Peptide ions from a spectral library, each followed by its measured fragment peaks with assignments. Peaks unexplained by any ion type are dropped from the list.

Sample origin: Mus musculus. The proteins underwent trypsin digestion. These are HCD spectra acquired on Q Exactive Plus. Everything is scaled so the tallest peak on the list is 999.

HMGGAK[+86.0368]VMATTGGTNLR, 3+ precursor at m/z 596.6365
104.053 | 176 imm. M
110.072 | 244 imm. H
158.093 | 50 y1-NH3
159.077 | 44 int TG
173.093 | 49 int AT
175.090 | 50 int MA-CO
175.120 | 204 y1
203.086 | 49 int MA
241.114 | 49 a2
269.107 | 264 b2
288.204 | 52 y2
325.659 | 48 b6-H2O^2
334.664 | 437 b6^2
383.155 | 42 b4
384.198 | 180 b7^2
385.220 | 43 y3-NH3
400.221 | 54 int GGAK[+86.0368]
402.248 | 38 y3
426.193 | 72 a5
454.188 | 190 b5
503.291 | 71 y4
560.317 | 258 y5
617.339 | 999 y6
640.329 | 135 a6
650.312 | 63 b6-H2O
668.322 | 728 b6
718.388 | 595 y7
739.392 | 228 a7
749.375 | 77 b7-H2O
767.390 | 926 b7
819.433 | 630 y8
872.459 | 181 y9-H2O
890.471 | 527 y9
898.431 | 245 b8
969.461 | 111 b9
1003.499 | 164 y10-H2O
1021.513 | 270 y10
1052.506 | 45 b10-H2O
1120.583 | 57 y11
Confidence: 90%

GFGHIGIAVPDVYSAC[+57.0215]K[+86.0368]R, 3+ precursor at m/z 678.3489
110.071 | 98 imm. H
120.081 | 68 imm. F
136.076 | 356 imm. Y
175.119 | 127 y1
185.093 | 167 int PD-CO
213.087 | 846 int PD
223.109 | 40 int YS-CO
251.101 | 38 int YS
251.151 | 42 int HI
312.155 | 286 int VPD
354.178 | 43 y5^2
371.183 | 114 a4
372.224 | 59 y2-NH3
389.251 | 61 y2
399.179 | 209 b4
484.266 | 146 a5
512.265 | 168 b5
532.256 | 73 y3-NH3
541.287 | 69 a6
549.281 | 268 y3
569.285 | 170 b6
591.288 | 93 y9^2
620.319 | 402 y4
654.374 | 116 a7
664.352 | 46 b7-H2O
682.366 | 217 b7
690.334 | 37 y5-NH3
707.353 | 999 y5
725.410 | 101 a8
735.395 | 35 b8-H2O
753.408 | 531 b8
824.480 | 120 a9
852.477 | 467 b9
870.417 | 900 y6
969.485 | 341 y7
1064.554 | 125 b11
1084.514 | 312 y8
1181.570 | 370 y9
Confidence: 90%